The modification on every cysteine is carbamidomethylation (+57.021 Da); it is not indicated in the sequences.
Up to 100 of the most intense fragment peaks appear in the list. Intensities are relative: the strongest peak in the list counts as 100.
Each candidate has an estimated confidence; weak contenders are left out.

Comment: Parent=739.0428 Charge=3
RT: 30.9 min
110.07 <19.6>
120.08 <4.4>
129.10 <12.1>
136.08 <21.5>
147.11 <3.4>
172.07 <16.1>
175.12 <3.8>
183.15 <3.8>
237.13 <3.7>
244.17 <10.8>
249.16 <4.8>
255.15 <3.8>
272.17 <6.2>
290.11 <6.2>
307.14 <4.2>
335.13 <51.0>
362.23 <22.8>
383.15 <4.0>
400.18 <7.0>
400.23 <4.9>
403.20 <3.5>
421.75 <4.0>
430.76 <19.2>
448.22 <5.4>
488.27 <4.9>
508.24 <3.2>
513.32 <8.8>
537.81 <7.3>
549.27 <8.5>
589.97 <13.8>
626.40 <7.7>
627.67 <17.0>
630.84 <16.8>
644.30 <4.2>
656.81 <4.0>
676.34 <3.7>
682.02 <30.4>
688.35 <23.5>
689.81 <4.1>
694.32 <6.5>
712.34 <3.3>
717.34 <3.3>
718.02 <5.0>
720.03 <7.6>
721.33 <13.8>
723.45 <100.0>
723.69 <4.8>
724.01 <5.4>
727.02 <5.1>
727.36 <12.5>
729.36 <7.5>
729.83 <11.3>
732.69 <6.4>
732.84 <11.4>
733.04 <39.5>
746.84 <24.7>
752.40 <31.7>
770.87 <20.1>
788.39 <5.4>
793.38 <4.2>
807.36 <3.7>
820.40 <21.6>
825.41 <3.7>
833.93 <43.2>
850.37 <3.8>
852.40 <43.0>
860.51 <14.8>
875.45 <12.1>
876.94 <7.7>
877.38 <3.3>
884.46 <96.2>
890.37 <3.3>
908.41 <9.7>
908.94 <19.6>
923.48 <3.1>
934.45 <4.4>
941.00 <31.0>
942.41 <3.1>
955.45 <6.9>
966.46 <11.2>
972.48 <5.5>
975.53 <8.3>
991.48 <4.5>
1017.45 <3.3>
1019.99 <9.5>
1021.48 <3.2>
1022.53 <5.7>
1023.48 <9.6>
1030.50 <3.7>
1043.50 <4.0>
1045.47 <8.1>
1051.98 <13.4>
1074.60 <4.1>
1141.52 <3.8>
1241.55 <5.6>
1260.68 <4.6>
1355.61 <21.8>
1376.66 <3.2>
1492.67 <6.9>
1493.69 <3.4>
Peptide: GNYITYKDGEVDHPIIQPR (0.99)
Modified residues: none; Calculated monoisotopic mass: 2214.1069 Da; Precursor error: -0.2 ppm; Bonds covered: 16 of 18
Assignments: 110.07 is imm. H, 136.08 is imm. Y, 172.07 is b2, 175.12 is y1, 255.15 is y2-17, 272.17 is y2, 307.14 is a3, 335.13 is b3, 362.23 is y6(2+), 400.23 is y3, 430.76 is y7(2+), 448.22 is b4, 488.27 is y8(2+), 508.24 is internal TYKD, 513.32 is y4, 537.81 is y9(2+), 549.27 is b5, 626.40 is y5, 627.67 is y16(3+), 630.84 is y11(2+), 682.02 is y17(3+), 688.35 is y12(2+), 694.32 is b6-18, 723.45 is y6, 733.04 is precursor-18(3+), 746.84 is b13(2+), 752.40 is y13(2+), 825.41 is y14-17(2+), 833.93 is y14(2+), 860.51 is y7, 875.45 is y15-18(2+), 884.46 is y15(2+), 941.00 is y16(2+), 955.45 is b8, 972.48 is b17(2+), 975.53 is y8, 1022.53 is y17(2+), 1074.60 is y9, 1141.52 is b10, 1260.68 is y11, 1355.61 is b12, 1492.67 is b13

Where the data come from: Sample details: run type: standard. Fragment ions were generated by HCD. Origin: chemical peptide synthesis.